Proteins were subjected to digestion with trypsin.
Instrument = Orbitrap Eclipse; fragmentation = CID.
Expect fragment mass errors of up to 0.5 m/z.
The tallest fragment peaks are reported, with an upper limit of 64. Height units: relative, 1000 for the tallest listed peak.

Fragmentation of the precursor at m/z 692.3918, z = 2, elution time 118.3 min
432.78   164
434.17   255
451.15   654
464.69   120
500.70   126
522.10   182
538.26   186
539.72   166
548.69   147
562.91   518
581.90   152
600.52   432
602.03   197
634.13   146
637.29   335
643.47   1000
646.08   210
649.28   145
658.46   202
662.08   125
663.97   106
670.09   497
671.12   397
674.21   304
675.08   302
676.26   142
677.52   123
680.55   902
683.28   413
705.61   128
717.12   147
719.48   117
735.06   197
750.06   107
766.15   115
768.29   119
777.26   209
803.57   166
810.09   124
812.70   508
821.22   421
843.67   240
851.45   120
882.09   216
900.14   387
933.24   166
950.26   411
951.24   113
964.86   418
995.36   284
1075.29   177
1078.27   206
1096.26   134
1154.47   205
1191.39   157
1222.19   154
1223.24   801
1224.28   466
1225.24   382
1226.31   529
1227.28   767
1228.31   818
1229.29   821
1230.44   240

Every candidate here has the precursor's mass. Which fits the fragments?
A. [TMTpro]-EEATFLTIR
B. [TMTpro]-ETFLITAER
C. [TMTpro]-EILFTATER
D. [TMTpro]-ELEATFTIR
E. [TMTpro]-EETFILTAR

The answer is A, [TMTpro]-EEATFLTIR. b and y ions matched in the spectrum: 11 for A, 2 for B, 2 for C, 6 for D and 5 for E.

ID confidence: high, 99%
Matched peaks:
649.28 → y5
750.06 → y6
821.22 → y7
950.26 → y8
434.17 → b1
562.91 → b2
634.13 → b3
735.06 → b4
882.09 → b5
995.36 → b6
1096.26 → b7
933.24 → y8-NH3
717.12 → b4-H2O
1078.27 → b7-H2O
1191.39 → b8-H2O
683.28 → prec-H2O++
951.24 → y8 13C